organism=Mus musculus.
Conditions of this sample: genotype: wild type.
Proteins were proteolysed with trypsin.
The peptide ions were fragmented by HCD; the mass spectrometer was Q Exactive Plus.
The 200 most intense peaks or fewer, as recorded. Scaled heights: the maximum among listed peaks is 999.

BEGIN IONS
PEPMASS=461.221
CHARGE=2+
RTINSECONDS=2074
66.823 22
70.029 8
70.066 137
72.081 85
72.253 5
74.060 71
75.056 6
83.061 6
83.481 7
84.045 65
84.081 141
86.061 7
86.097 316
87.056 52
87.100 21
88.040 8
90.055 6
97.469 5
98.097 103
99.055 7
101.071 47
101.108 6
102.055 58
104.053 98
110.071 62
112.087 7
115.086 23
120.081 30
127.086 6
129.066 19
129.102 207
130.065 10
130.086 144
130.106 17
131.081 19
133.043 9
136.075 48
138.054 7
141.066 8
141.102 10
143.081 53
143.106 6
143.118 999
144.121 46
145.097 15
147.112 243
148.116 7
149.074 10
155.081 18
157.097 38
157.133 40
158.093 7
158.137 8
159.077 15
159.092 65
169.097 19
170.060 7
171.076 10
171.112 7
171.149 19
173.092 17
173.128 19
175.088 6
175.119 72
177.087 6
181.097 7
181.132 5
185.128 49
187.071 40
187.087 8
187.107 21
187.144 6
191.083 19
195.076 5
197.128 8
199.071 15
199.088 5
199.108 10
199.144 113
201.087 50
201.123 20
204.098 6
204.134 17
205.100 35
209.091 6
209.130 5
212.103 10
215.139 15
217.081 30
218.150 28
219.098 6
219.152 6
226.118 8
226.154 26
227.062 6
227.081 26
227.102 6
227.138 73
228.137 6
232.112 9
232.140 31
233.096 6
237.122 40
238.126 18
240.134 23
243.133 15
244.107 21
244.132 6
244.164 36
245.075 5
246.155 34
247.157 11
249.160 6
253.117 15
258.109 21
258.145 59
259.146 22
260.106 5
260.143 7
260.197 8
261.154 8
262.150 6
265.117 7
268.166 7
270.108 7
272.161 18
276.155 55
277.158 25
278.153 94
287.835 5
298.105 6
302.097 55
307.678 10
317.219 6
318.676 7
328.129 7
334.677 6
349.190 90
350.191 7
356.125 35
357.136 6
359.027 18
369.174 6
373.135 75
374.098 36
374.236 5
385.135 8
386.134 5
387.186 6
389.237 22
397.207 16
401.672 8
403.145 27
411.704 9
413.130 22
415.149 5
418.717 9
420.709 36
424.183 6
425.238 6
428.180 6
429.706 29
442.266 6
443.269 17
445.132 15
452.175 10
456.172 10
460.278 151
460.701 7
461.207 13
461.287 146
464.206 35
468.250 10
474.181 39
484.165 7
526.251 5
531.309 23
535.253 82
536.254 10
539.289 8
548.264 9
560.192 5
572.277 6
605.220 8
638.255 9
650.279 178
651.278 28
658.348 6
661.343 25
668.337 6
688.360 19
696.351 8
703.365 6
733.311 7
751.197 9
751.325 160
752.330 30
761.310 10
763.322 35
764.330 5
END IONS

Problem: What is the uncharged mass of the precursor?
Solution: 920.427 Da, i.e. (m/z − 1.00728) × 2.

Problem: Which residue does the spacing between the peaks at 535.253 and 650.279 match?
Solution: The spacing of 115.026 matches aspartate (D), whose residue mass is 115.027.

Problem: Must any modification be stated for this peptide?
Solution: The answer is yes: carbamidomethylation on the N-terminus.

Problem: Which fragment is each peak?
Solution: 147.11 y1 +K | 278.15 y2 +M | 349.19 y3 +A | 535.25 y5 +AD | 650.28 y6 +D | 751.33 y7 +T | 171.11 b1 +[+57.0215]-L | 272.16 b2 +T | 387.19 b3 +D | 129.10 y1-H2O | 130.09 y1-NH3 | 260.14 y2-H2O | 733.31 y7-H2O | 369.17 b3-H2O | 143.12 a1 | 244.16 a2 | 159.08 int DA-CO | 187.07 int DA | 199.07 int TD-H2O | 217.08 int TD | 258.11 int ADA | 302.10 int DAD | 373.14 int DADA | 403.15 int TDAD | 74.06 T immonium | 84.08 K-NH3 immonium | 86.10 L/I immonium | 88.04 D immonium | 101.11 K immonium | 104.05 M immonium | 87.10 L/I immonium isotope | 130.11 y1-H2O isotope | 144.12 a1 isotope | 148.12 y1 isotope | 350.19 y3 isotope | 536.25 y5 isotope | 651.28 y6 isotope | 752.33 y7 isotope

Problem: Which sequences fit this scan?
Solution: [+57.0215]-LTDADAMK
Certainty: 0.85
Also possible: none